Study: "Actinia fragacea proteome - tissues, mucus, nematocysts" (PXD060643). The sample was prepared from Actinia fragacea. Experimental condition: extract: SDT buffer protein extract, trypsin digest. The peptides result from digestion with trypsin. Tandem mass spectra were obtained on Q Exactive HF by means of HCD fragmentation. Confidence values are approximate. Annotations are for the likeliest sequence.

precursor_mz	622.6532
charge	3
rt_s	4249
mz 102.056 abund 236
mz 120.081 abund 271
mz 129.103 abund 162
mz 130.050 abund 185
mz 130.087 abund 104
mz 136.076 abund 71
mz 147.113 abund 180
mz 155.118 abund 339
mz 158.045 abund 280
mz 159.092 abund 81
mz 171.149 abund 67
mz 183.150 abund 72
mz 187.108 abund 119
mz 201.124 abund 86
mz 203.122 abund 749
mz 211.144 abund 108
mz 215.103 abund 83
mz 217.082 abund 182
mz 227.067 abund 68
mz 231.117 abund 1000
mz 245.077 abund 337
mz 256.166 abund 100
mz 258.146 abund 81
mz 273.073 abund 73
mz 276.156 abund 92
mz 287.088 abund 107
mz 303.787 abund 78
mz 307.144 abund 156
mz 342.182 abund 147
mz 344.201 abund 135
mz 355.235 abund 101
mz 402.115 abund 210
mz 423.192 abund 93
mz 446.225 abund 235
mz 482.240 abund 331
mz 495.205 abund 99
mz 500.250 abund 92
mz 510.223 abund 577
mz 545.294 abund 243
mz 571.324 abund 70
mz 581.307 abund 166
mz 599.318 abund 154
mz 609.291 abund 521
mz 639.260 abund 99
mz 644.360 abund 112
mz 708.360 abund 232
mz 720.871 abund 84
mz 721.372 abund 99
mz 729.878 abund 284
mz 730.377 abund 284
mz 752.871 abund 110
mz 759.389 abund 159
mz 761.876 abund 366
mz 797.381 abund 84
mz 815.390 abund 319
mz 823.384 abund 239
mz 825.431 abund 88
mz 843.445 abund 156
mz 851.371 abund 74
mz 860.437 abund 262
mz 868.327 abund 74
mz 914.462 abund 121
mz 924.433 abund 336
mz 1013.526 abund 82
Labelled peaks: y1 +K 147.11; y2 +E 276.16; y3 +M(ox) 423.19; y4 +S 510.22; y5 +V 609.29; y6 +V 708.36; y7 +D 823.38; y8 +T 924.43; y14++ 761.88; b2 +VM 231.12; b3 +I 344.20; b8 843.45; y1-H2O 129.10; y1-NH3 130.09; y2-H2O 258.15; y4-CH4SO 446.23; y5-CH4SO 545.29; y6-CH4SO 644.36; y7-CH4SO 759.39; y8-CH4SO 860.44; y14-CH4SO++ 729.88; y14-H2O++ 752.87; b8-H2O 825.43; a2 203.12; int(IP-CO) 183.15; int(VS) 187.11; int(TV) 201.12; int(IP) 211.14; int(DV) 215.10; int(TD) 217.08; int(MIP) 342.18; int(PPFGT) 500.25; int(PPFGTV) 599.32; E immonium 102.06; F immonium 120.08; y14-CH4SO++ isotope 730.38
Possible sequences:
  VMIPPFGTVTDVVSM(ox)EK - very high
Formula: C83H136N18O26S2
Precursor error: +3.4 ppm
From protein: LOW QUALITY PROTEIN: transforming growth factor-beta-induced protein ig-h3-like (LOC116308386, A0A6P8JA81)
Location: 161-177
Observed mass: 1864.938 Da